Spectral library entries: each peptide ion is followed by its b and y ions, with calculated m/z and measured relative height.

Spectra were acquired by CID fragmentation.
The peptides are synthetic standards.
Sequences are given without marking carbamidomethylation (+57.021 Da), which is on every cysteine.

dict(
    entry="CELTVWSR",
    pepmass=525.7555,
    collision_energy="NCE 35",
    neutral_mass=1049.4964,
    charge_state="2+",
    mz_array=[890.473, 876.392, 789.360, 761.430, 648.346, 603.281, 547.299, 504.212, 448.230, 445.740, 403.165, 381.219, 324.677, 290.081, 274.153, 262.151, 175.119],
    intensity_array=[3, 2, 4, 100, 86, 8, 44, 19, 72, 1, 47, 2, 1, 48, 1, 31, 3],
    annotation=["y7", "b7", "b6", "y6", "y5", "b5", "y4", "b4", "y3", "y7++", "b3", "y6++", "y5++", "b2", "y4++", "y2", "y1"]
)

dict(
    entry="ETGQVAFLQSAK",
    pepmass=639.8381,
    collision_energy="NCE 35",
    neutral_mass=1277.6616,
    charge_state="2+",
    mz_array=[1132.563, 1061.526, 1048.579, 991.557, 974.494, 863.499, 846.436, 764.430, 733.352, 693.393, 586.283, 575.317, 546.325, 524.793, 515.246, 433.241, 432.253, 416.178, 347.200, 305.182, 288.119, 231.098, 218.150],
    intensity_array=[3, 2, 9, 1, 7, 37, 6, 100, 6, 67, 10, 1, 41, 5, 16, 24, 1, 9, 1, 17, 1, 2, 2],
    annotation=["b11", "b10", "y10", "y9", "b9", "y8", "b8", "y7", "b7", "y6", "b6", "y11++", "y5", "y10++", "b5", "y4", "y8++", "b4", "y6++", "y3", "b3", "b2", "y2"]
)

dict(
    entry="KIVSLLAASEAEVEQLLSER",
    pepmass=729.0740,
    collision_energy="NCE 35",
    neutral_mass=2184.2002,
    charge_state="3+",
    mz_array=[1440.794, 1389.686, 1311.752, 1302.654, 1212.683, 1102.574, 1083.641, 1029.060, 1012.604, 1006.052, 973.531, 972.518, 941.530, 922.984, 883.561, 879.468, 874.463, 841.472, 822.926, 796.529, 784.930, 766.384, 745.420, 720.901, 695.346, 656.380, 654.455, 617.362, 606.845, 587.309, 551.791, 542.324, 541.371, 504.278, 487.269, 442.284, 428.287, 391.194, 373.214, 363.250, 341.255, 309.184, 304.162, 271.189, 242.186],
    intensity_array=[3, 2, 5, 1, 8, 4, 4, 10, 7, 26, 15, 24, 13, 11, 5, 6, 21, 17, 5, 4, 7, 3, 11, 9, 9, 12, 27, 24, 12, 12, 9, 10, 12, 34, 12, 8, 4, 100, 10, 4, 8, 4, 14, 2, 7],
    annotation=["b14", "y12", "b13", "y11", "b12", "y9", "b11", "y19++", "b10", "b19++", "y8", "y18++", "b18++", "y17++", "b9", "y16++", "y7", "b16++", "y15++", "b8", "b15++", "y14++", "y6", "b14++", "y12++", "b13++", "b6", "y5", "b12++", "y10++", "y9++", "b11++", "b5", "y4", "y8++", "b9++", "b4", "y3", "y6++", "b7++", "b3", "y5++", "y2", "b5++", "b2"]
)

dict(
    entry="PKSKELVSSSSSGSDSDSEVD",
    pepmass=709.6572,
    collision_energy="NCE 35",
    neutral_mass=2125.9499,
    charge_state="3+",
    mz_array=[1476.718, 1444.556, 1345.487, 1274.659, 1258.455, 1217.637, 1171.423, 1130.605, 1084.391, 1043.573, 1015.456, 997.463, 956.541, 951.408, 947.929, 910.327, 907.892, 883.408, 869.509, 853.306, 839.892, 782.477, 782.378, 766.274, 738.862, 683.409, 681.349, 651.247, 637.833, 609.322, 570.325, 565.806, 564.215, 522.290, 478.774, 449.188, 441.282, 435.258, 391.742, 362.156, 342.208, 313.187, 233.113, 226.155, 221.145],
    intensity_array=[1, 1, 1, 1, 1, 1, 1, 1, 1, 1, 1, 26, 1, 1, 100, 2, 1, 6, 1, 1, 9, 4, 4, 1, 4, 2, 2, 2, 1, 1, 1, 1, 1, 1, 1, 1, 1, 1, 3, 1, 1, 1, 2, 1, 1],
    annotation=["b15", "y15", "y14", "b13", "y13", "b12", "y12", "b11", "y11", "b10", "y20++", "b20++", "b9", "y19++", "b19++", "y9", "y18++", "b18++", "b8", "y8", "b17++", "b7", "b16++", "y7", "b15++", "b6", "b14++", "y6", "b13++", "b12++", "b5", "b11++", "y5", "b10++", "b9++", "y4", "b4", "b8++", "b7++", "y3", "b6++", "b3", "y2", "b2", "b4++"]
)

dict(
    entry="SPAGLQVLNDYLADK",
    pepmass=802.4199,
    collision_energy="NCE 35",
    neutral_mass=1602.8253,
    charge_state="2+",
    mz_array=[1516.801, 1457.727, 1419.748, 1348.711, 1342.700, 1291.689, 1271.663, 1178.605, 1158.579, 1050.547, 995.516, 951.478, 880.489, 838.394, 766.446, 758.904, 724.351, 710.378, 674.859, 653.362, 646.348, 609.324, 589.806, 554.293, 476.243, 446.261, 426.235, 333.177, 313.151, 262.140, 256.129],
    intensity_array=[1, 9, 9, 25, 6, 12, 10, 66, 7, 79, 16, 100, 5, 55, 20, 14, 15, 7, 1, 30, 1, 26, 1, 16, 1, 10, 19, 12, 6, 5, 4],
    annotation=["y14", "b14", "y13", "y12", "b13", "y11", "b12", "y10", "b11", "y9", "b10", "y8", "b9", "y7", "b8", "y14++", "y6", "y13++", "y12++", "b7", "y11++", "y5", "y10++", "b6", "y8++", "y4", "b5", "y3", "b4", "y2", "b3"]
)

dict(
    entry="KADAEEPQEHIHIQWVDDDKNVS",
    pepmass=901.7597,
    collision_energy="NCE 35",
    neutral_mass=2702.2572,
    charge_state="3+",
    mz_array=[1626.787, 1568.770, 1498.729, 1455.686, 1385.644, 1318.627, 1299.615, 1288.088, 1252.570, 1250.080, 1248.585, 1205.543, 1195.056, 1193.059, 1159.538, 1135.501, 1129.011, 1095.016, 1077.485, 1071.498, 1030.495, 1013.984, 998.443, 956.471, 906.937, 891.405, 869.400, 853.418, 813.897, 792.337, 784.889, 749.868, 741.341, 728.347, 693.326, 677.310, 659.817, 644.289, 624.796, 568.254, 562.283, 539.246, 515.246, 499.725, 447.256, 446.206, 386.203, 371.174, 339.159, 319.161, 315.166],
    intensity_array=[2, 7, 21, 15, 8, 16, 1, 27, 35, 11, 34, 15, 32, 62, 18, 10, 45, 5, 35, 73, 44, 62, 20, 64, 24, 8, 55, 10, 100, 74, 12, 42, 9, 33, 42, 8, 6, 31, 5, 32, 24, 3, 6, 3, 10, 3, 6, 2, 1, 2, 8],
    annotation=["b14", "y13", "b13", "y12", "b12", "y11", "b22++", "y22++", "y21++", "b21++", "b11", "y10", "y20++", "b20++", "y19++", "b10", "b19++", "y18++", "y9", "b18++", "y17++", "b17++", "b9", "b16++", "b15++", "y8", "b8", "y14++", "b14++", "y7", "y13++", "b13++", "b7", "y12++", "b12++", "y6", "y11++", "b6", "b11++", "b10++", "y5", "y9++", "b5", "b9++", "y4", "y8++", "b4", "b7++", "y6++", "y3", "b3"]
)

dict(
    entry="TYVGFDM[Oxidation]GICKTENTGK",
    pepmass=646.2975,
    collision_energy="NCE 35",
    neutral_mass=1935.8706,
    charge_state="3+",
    mz_array=[1254.582, 1160.475, 1107.546, 1050.525, 1000.444, 937.441, 918.419, 895.890, 887.360, 867.379, 836.887, 787.353, 777.410, 695.312, 685.308, 683.304, 568.277, 554.277, 548.267, 525.766, 469.224, 421.208, 419.225, 389.209, 364.187, 325.161, 305.182, 274.637, 265.118, 204.134],
    intensity_array=[1, 1, 1, 1, 1, 1, 1, 1, 1, 1, 100, 57, 1, 1, 6, 1, 1, 2, 1, 1, 2, 1, 1, 1, 5, 1, 1, 1, 13, 1],
    annotation=["y11", "b10", "y10", "y9", "b9", "y8", "y16++", "b16++", "b8", "b15++", "y15++", "y14++", "y7", "b12++", "y12++", "b6", "b5", "y10++", "y5", "y9++", "y8++", "b4", "y4", "y7++", "b3", "y6++", "y3", "y5++", "b2", "y2"]
)

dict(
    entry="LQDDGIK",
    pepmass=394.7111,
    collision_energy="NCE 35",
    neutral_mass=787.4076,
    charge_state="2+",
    mz_array=[675.331, 642.309, 547.272, 529.225, 472.204, 432.245, 357.177, 338.169, 317.218, 274.140, 260.197, 242.150, 147.113],
    intensity_array=[32, 10, 100, 6, 8, 25, 9, 31, 17, 2, 5, 31, 14],
    annotation=["y6", "b6", "y5", "b5", "b4", "y4", "b3", "y6++", "y3", "y5++", "y2", "b2", "y1"]
)

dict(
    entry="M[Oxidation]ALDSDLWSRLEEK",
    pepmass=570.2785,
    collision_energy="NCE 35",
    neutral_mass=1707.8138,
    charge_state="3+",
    mz_array=[1304.630, 1262.638, 1191.546, 1175.605, 1060.579, 1035.445, 948.413, 947.495, 781.861, 781.396, 762.334, 761.415, 745.878, 717.340, 689.336, 674.383, 652.819, 649.250, 631.822, 596.277, 588.306, 534.223, 530.793, 518.282, 474.251, 447.191, 405.198, 381.211, 337.695, 332.164, 276.155, 219.080, 203.103],
    intensity_array=[1, 1, 1, 1, 1, 1, 1, 1, 25, 25, 3, 4, 100, 8, 74, 1, 2, 4, 12, 3, 5, 9, 14, 5, 10, 6, 3, 8, 1, 7, 7, 7, 1],
    annotation=["b11", "y10", "b10", "y9", "y8", "b9", "b8", "y7", "b13++", "y13++", "b7", "y6", "y12++", "b12++", "y11++", "y5", "b11++", "b6", "y10++", "b10++", "y9++", "b5", "y8++", "y4", "y7++", "b4", "y3", "y6++", "y5++", "b3", "y2", "b2", "y3++"]
)

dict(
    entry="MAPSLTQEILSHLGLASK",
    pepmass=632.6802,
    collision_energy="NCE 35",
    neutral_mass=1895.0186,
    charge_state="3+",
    mz_array=[1167.673, 1084.571, 1038.631, 971.487, 925.547, 882.996, 858.403, 812.462, 798.951, 796.429, 755.435, 739.887, 729.360, 648.370, 601.301, 588.372, 519.819, 500.254, 475.287, 463.277, 418.266, 406.735, 387.170, 363.219, 305.182, 300.138, 234.145, 203.085],
    intensity_array=[1, 1, 2, 1, 1, 100, 2, 3, 39, 2, 15, 1, 1, 4, 4, 2, 5, 5, 3, 3, 1, 2, 1, 1, 1, 1, 1, 26],
    annotation=["y11", "b10", "y10", "b9", "y9", "y17++", "b8", "y8", "y15++", "b15++", "y14++", "b14++", "b7", "y12++", "b6", "y6", "y10++", "b5", "y5", "y9++", "y4", "y8++", "b4", "y7++", "y3", "b3", "y2", "b2"]
)

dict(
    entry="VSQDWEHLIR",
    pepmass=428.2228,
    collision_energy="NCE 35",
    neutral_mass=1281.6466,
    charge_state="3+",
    mz_array=[995.458, 968.495, 882.374, 853.468, 745.315, 667.389, 616.273, 554.775, 548.780, 538.346, 498.233, 484.751, 441.691, 430.193, 427.238, 401.287, 334.198, 315.166, 288.203, 269.677, 201.147, 187.108, 175.119, 144.605],
    intensity_array=[1, 1, 1, 2, 1, 2, 1, 1, 100, 6, 1, 32, 1, 1, 1, 10, 2, 1, 6, 6, 5, 20, 4, 1],
    annotation=["b8", "y7", "b7", "y6", "b6", "y5", "b5", "b9++", "y8++", "y4", "b8++", "y7++", "b7++", "b4", "y6++", "y3", "y5++", "b3", "y2", "y4++", "y3++", "b2", "y1", "y2++"]
)

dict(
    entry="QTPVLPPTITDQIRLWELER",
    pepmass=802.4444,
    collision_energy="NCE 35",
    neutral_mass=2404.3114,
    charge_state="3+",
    mz_array=[1867.007, 1458.770, 1291.689, 1242.695, 1163.631, 1116.107, 1114.637, 1048.604, 1040.083, 1001.553, 990.549, 947.556, 930.523, 885.481, 845.452, 837.483, 834.472, 786.431, 780.941, 732.367, 729.889, 679.365, 636.372, 546.288, 539.319, 501.280, 426.235, 423.229, 417.246, 327.166, 304.162, 230.114],
    intensity_array=[1, 5, 1, 3, 5, 4, 2, 4, 21, 9, 100, 5, 4, 25, 6, 5, 2, 20, 31, 17, 19, 10, 14, 5, 22, 2, 6, 6, 10, 3, 3, 5],
    annotation=["y15", "y11", "b12", "y9", "b11", "b19++", "y8", "b10", "y17++", "y7", "y16++", "b9", "b16++", "y14++", "y6", "b15++", "b8", "y12++", "b14++", "y5", "y11++", "y10++", "b6", "y4", "b5", "y7++", "b4", "y6++", "y3", "b3", "y2", "b2"]
)

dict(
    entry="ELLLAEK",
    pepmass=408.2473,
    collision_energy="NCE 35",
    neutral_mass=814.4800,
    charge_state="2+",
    mz_array=[686.445, 669.382, 573.361, 540.339, 469.302, 460.277, 356.218, 347.193, 343.726, 287.184, 276.155, 243.134, 147.113],
    intensity_array=[1, 1, 16, 1, 1, 28, 1, 100, 1, 5, 24, 4, 3],
    annotation=["y6", "b6", "y5", "b5", "b4", "y4", "b3", "y3", "y6++", "y5++", "y2", "b2", "y1"]
)

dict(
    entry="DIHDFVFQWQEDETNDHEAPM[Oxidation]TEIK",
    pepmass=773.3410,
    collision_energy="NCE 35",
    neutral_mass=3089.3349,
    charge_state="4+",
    mz_array=[1351.559, 1316.606, 1301.035, 1227.517, 1188.547, 1186.541, 1178.991, 1108.974, 1071.514, 1044.944, 1010.421, 1002.468, 952.908, 951.905, 944.389, 934.455, 909.062, 901.375, 887.875, 874.409, 870.720, 867.692, 845.363, 823.354, 821.697, 805.412, 788.674, 780.841, 765.841, 739.652, 734.375, 727.341, 723.328, 719.636, 701.319, 696.965, 658.807, 650.796, 637.323, 634.939, 628.273, 594.777, 592.253, 536.261, 501.738, 490.287, 481.204, 437.708, 389.239, 367.691, 366.177, 364.174, 357.843, 319.165, 314.640, 260.197, 241.106, 229.118],
    intensity_array=[1, 1, 1, 1, 5, 1, 1, 7, 1, 70, 1, 34, 20, 52, 13, 3, 1, 1, 100, 14, 1, 1, 3, 36, 1, 1, 5, 1, 6, 15, 2, 24, 17, 1, 6, 44, 19, 5, 1, 13, 4, 25, 2, 1, 9, 1, 1, 5, 1, 1, 1, 1, 1, 1, 1, 1, 1, 1],
    annotation=["b22++", "b10", "b21++", "b20++", "b9", "y10", "b19++", "y18++", "y9", "y17++", "b16++", "b8", "b15++", "y16++", "b23+++", "y8", "y22+++", "b22+++", "y15++", "b7", "y21+++", "b21+++", "b13++", "y14++", "y20+++", "y7", "y19+++", "b12++", "y13++", "y18+++", "y6", "b6", "b11++", "b17+++", "y12++", "y17+++", "b10++", "y11++", "y5", "y16+++", "b5", "b9++", "y15+++", "y9++", "b8++", "y4", "b4", "b7++", "y3", "y6++", "b3", "b6++", "y9+++", "y5++", "b5++", "y2", "b4++", "b2"]
)